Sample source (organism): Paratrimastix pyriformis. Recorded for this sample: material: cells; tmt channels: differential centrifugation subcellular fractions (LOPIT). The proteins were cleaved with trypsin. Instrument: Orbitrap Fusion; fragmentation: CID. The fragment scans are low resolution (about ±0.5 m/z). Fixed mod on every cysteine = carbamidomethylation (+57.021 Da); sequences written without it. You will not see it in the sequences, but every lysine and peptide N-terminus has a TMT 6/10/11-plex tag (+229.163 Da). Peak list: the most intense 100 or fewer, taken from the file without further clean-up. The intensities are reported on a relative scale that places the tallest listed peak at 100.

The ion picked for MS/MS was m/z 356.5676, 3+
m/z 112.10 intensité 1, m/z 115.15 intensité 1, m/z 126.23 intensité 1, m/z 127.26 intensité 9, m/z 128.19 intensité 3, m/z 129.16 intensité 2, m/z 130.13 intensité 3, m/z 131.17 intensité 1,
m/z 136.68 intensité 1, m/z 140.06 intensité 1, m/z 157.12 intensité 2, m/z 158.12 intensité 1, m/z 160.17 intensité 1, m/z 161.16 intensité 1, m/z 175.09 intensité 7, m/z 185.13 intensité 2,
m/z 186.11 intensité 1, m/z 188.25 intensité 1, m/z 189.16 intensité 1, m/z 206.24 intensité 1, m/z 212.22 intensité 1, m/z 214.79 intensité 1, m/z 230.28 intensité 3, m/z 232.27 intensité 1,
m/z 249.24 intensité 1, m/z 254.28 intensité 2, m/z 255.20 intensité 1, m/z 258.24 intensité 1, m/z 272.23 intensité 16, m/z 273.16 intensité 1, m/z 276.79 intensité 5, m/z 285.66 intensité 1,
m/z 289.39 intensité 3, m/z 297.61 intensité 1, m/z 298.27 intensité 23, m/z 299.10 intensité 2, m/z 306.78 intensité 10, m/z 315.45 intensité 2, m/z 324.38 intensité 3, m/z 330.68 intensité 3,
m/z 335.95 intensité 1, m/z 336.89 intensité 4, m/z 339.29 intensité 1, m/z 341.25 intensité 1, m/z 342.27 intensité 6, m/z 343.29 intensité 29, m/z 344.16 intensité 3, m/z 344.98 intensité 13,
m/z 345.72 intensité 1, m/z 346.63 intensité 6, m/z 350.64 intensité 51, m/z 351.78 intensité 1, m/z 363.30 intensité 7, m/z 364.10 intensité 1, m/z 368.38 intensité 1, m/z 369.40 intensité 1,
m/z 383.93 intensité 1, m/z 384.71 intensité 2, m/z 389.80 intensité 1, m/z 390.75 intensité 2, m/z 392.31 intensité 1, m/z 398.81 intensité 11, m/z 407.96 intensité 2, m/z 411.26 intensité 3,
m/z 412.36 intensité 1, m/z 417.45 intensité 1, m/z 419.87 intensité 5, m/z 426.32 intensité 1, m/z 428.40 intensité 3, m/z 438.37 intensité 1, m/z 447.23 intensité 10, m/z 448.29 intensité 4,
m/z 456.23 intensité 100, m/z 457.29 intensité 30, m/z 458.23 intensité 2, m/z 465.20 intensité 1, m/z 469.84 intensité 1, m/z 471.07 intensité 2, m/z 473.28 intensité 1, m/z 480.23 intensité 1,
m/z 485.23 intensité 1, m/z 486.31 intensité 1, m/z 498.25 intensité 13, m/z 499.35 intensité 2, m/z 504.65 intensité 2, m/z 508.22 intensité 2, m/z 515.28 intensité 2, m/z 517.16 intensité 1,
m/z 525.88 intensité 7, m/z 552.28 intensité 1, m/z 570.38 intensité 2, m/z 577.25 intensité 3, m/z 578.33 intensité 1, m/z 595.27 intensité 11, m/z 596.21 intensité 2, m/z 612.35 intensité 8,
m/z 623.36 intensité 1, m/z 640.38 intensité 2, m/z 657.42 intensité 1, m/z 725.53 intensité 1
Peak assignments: 175.09 (y1), 272.23 (y2), 515.28 (y4), 612.35 (y5), 306.78 (y5(2+)), 363.30 (y6(2+)), 343.29 (b1), 456.23 (b2), 640.38 (b4), 398.81 (b5(2+)), 447.23 (b6(2+)), 411.26 (y3-NH3), 498.25 (y4-NH3), 595.27 (y5-NH3), 350.64 (precursor-H2O(3+)), 412.36 (y3-NH3 13C), 457.29 (b2 13C), 499.35 (y4-NH3 13C), 596.21 (y5-NH3 13C)
Proposed peptide: LLPSRPR 0.99
Modified residues: only the fixed ones
Calculated mass: 1066.6814 Da
Share of listed intensity explained: 63%
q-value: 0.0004
Protein: 40S ribosomal protein S15-3 (PAPYR_5395, A0ABQ8UHZ8)
Residues: 54-60
Protein's organism: Paratrimastix pyriformis